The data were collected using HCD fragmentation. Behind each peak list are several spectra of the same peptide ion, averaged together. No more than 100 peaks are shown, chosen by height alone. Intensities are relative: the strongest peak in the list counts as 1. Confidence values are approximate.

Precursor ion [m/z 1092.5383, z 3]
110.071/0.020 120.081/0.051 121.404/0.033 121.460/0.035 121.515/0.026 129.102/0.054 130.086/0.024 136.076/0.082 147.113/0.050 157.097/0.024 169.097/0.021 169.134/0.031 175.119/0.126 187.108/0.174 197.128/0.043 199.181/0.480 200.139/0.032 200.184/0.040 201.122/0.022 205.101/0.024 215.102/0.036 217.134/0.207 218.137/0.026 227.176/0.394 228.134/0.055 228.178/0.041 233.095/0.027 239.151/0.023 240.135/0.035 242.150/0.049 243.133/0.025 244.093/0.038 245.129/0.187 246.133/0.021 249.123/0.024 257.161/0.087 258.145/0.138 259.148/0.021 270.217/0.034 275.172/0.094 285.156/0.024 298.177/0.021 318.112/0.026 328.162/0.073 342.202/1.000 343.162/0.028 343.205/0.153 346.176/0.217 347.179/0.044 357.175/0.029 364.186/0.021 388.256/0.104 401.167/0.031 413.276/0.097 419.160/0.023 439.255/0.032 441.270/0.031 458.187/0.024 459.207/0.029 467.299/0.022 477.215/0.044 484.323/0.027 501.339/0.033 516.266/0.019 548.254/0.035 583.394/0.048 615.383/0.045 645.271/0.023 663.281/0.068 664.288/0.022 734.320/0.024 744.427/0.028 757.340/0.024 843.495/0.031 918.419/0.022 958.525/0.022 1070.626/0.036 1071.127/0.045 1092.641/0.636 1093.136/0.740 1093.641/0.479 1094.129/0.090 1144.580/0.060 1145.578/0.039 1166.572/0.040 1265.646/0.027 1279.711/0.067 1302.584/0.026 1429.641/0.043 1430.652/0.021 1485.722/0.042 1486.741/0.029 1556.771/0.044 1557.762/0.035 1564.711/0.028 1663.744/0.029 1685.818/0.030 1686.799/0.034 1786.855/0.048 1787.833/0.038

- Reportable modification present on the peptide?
  Yes, the peptide has a sodium ion in place of a proton on E22.

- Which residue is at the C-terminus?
  Lysine (K).

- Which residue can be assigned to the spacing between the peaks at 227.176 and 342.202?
  The spacing of 115.026 matches aspartate (D), whose residue mass is 115.027.

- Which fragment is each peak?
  {"120.081": "immonium F", "129.102": "y1-H2O", "130.086": "y1-NH3", "136.076": "immonium Y", "147.113": "y1", "157.097": "VG internal", "169.134": "VP-CO internal", "187.108": "DV-CO internal", "197.128": "VP internal", "199.181": "a2", "200.139": "NI-CO internal", "200.184": "a2 M+1", "205.101": "TM-CO internal", "215.102": "DV internal", "217.134": "PF-CO internal", "218.137": "PF-CO internal M+1", "227.176": "b2", "228.134": "NI internal", "228.178": "b2 M+1", "233.095": "TM internal", "242.150": "IQ internal", "244.093": "EN internal", "245.129": "PF internal", "246.133": "PF internal M+1", "249.123": "FT internal", "257.161": "y2-H2O", "258.145": "y2-NH3", "259.148": "y2-NH3 M+1", "275.172": "y2", "318.112": "MAD internal", "328.162": "PFT-H2O internal", "342.202": "b3", "343.162": "VEN internal", "343.205": "b3 M+1", "346.176": "PFT internal", "347.179": "PFT internal M+1", "357.175": "ENI internal", "388.256": "y3", "413.276": "a4", "419.160": "TMAD internal", "441.270": "b4", "458.187": "DVEN internal", "477.215": "PFTM internal", "484.323": "y4-NH3", "501.339": "y4", "548.254": "PFTMA internal", "615.383": "y5", "663.281": "PFTMAD internal", "664.288": "PFTMAD internal M+1", "744.427": "y6", "843.495": "y7", "958.525": "y8", "1166.572": "y10", "1265.646": "y11", "1485.722": "y13", "1486.741": "y13 M+1", "1556.771": "y14", "1557.762": "y14 M+1", "1685.818": "y15", "1686.799": "y15 M+1", "1786.855": "y16", "1787.833": "y16 M+1"}

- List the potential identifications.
  LLDVPFTMADATTLTEAGYVGEDVENIIQK with a sodium ion in place of a proton (+21.982 Da) (unlocalised) - 99%

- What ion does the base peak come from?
  Peak at m/z 342.202, assigned b3: the first 3 residues (LLD), charge 1+.

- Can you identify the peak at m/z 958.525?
  The peak at m/z 958.525 is the ion y8, which here means the last 8 residues (DVENIIQK), charge 1+.

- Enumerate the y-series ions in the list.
  y1, y2, y3, y4, y5, y6, y7, y8, y10, y11, y13, y14, y15 and y16.

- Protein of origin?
  ATP-dependent Clp protease ATP-binding subunit ClpX (clpX, P0A6H1), residues 135 to 164.